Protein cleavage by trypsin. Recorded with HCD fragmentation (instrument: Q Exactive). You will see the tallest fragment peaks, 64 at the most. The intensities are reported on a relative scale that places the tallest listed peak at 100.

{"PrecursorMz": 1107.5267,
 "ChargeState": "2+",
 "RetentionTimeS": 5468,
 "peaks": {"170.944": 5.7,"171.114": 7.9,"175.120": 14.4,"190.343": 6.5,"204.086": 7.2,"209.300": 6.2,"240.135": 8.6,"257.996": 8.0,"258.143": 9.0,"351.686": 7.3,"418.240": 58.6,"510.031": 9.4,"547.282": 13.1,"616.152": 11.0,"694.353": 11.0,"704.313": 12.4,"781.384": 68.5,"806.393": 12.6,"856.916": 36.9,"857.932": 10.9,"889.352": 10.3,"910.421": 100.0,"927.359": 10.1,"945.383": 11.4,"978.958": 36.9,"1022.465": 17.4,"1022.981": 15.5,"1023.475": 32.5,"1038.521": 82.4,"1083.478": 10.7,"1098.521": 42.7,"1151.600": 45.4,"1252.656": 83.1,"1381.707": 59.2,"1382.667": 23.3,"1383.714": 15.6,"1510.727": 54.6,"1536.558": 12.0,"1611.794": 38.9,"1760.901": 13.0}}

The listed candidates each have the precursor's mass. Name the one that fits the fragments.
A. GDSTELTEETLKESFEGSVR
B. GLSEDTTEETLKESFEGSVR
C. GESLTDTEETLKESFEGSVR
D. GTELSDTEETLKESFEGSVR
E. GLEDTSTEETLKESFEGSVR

Option B.

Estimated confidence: confident
Labelled peaks: 171.114 b2 | 175.120 y1 | 240.135 b3-H2O | 258.143 b3 | 418.240 y4 | 547.282 y5 | 694.353 y6 | 704.313 b7 | 781.384 y7 | 806.393 y14++ | 856.916 y15++ | 910.421 y8 | 978.958 y17++ | 1022.465 y18++ | 1038.521 y9 | 1098.521 precursor-H2O++ | 1151.600 y10 | 1252.656 y11 | 1381.707 y12 | 1510.727 y13 | 1611.794 y14